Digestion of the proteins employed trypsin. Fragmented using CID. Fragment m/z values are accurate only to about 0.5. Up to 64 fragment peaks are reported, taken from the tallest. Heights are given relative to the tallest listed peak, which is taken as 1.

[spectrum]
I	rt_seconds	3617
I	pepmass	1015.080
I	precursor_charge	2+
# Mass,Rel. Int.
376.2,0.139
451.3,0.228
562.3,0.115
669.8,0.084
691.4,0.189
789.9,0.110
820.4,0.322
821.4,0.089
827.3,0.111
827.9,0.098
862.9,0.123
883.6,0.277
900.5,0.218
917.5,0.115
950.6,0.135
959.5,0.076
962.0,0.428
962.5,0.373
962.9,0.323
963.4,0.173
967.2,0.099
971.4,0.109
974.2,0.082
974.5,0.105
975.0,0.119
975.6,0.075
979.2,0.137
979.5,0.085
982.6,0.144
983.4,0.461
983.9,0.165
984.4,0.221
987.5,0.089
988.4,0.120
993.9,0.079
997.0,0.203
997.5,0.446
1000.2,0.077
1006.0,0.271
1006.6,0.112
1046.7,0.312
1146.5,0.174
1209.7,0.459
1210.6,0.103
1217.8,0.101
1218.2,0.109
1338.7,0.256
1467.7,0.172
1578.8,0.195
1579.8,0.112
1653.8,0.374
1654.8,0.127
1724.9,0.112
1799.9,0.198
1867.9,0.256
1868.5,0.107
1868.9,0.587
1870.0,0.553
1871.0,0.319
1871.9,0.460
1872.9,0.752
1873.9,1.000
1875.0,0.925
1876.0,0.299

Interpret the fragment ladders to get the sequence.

A precursor at m/z 1015.080 with charge 2+ means a neutral mass of 2028.145 Da.

y ions in order from the C-terminus, measured from water plus a proton (19.018):
y1 451.3: +432.3 = K(+304.21)
y2 883.6: +432.3 = K(+304.21)
y3 1046.7: +163.1 = Y
y4 1209.7: +163.0 = Y
y5 1338.7: +129.0 = E
y6 1467.7: +129.0 = E
y7 1653.8: +186.1 = W
Whole peptide (MH+) minus the last y ion: 375.4 = A with the terminal +304.21

b-ion series, N-terminus onward, starting at 1.007 (a proton):
b1 376.2: +375.2 = A with the terminal +304.21
b2 562.3: +186.1 = W
b3 691.4: +129.1 = E
b4 820.4: +129.0 = E
b5 983.4: +163.0 = Y
b6 1146.5: +163.1 = Y
b7 1578.8: +432.3 = K(+304.21)
The gap from the last b ion to the whole peptide (MH+, less water) is 432.3, which corresponds to K(+304.21)

The spectrum matches [TMTpro]-AWEEYYK[TMTpro]K[TMTpro], whose calculated mass is 2028.150 Da.

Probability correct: 99%
Identified fragments:
  451.3 y1
  883.6 y2
  1046.7 y3
  1209.7 y4
  1338.7 y5
  669.8 y5^2
  1467.7 y6
  1653.8 y7
  376.2 b1
  562.3 b2
  691.4 b3
  820.4 b4
  983.4 b5
  1146.5 b6
  1578.8 b7
  789.9 b7^2
  1006.0 parent-H2O^2
  821.4 b4 isotope
  1210.6 y4 isotope
  1579.8 b7 isotope
  1654.8 y7 isotope